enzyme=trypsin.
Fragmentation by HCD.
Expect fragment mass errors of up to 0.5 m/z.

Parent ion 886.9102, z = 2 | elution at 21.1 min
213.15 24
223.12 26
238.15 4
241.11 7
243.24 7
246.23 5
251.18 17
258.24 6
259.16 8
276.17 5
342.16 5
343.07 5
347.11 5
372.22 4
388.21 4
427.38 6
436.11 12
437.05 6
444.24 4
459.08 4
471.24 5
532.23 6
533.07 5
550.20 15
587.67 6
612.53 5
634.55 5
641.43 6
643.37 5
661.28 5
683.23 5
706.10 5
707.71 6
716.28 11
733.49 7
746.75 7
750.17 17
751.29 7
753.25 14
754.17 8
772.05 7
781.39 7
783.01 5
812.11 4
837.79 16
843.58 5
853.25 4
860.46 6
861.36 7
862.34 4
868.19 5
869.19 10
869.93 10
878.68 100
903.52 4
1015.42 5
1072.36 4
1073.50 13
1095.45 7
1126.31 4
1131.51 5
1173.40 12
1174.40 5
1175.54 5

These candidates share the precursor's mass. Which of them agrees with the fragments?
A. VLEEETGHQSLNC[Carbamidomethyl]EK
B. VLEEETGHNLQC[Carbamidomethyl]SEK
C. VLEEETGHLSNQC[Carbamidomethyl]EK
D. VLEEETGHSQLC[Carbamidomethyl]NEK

Final answer: A, VLEEETGHQSLNC[Carbamidomethyl]EK.

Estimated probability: 99%
Fragment assignments: y2 276.17, y3 436.11, y4 550.20, y6 750.17, y8 1015.42, y9 1072.36, y10 1173.40, y12(2+) 716.28, y14(2+) 837.79, b2 213.15, b3 342.16, b4 471.24, y2-NH3 259.16, y4-H2O 532.23, y7-H2O 860.46, y7-NH3 861.36, b6-H2O 683.23, y6 13C 751.29, y7-NH3 13C 862.34, y10 13C 1174.40